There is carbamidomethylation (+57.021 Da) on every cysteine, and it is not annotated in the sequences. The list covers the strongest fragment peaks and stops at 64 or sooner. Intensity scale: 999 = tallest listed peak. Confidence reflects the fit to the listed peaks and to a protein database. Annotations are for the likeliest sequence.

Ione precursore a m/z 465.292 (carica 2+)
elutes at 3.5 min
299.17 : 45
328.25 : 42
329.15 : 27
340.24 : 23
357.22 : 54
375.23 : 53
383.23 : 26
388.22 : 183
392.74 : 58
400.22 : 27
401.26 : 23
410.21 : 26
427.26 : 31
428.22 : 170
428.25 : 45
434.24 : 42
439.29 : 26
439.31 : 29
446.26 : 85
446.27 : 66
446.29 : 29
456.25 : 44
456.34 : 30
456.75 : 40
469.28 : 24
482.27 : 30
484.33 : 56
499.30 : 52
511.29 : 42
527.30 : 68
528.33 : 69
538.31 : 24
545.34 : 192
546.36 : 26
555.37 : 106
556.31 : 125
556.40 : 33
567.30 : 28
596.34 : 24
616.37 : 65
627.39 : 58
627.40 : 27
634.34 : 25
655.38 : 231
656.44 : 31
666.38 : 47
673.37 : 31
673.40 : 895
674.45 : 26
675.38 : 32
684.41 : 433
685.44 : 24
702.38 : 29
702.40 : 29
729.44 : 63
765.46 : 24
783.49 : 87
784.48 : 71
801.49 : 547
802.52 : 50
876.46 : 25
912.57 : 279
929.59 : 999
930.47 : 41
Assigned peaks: 929.59: parent+, 673.40: y7+, 801.49: y8+, 684.41: b7+, 655.38: y7-H2O+, 545.34: y5+, 555.37: b6+, 783.49: b8+, 446.26: y4+, 616.37: y6+, 392.74: y8-NH3++, 484.33: b5+, 357.22: y3-H2O+, 375.23: y3+, 428.25: y4-H2O+, 299.17: internal GAVA, 456.34: a5+
Best match: KKGAVAEVK (prob. 99%)
Formula: C41H76N12O12
Share of listed intensity explained: 63%
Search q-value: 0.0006
Precursor neutral mass: 928.569 Da

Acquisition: In terms of species, the sample is from Arabidopsis thaliana. Sample details: material: seedlings; time: 10 days; extract: anti-GFP immunoprecipitation. The digestion used trypsin. Spectra from timsTOF Pro, fragmentation method CID.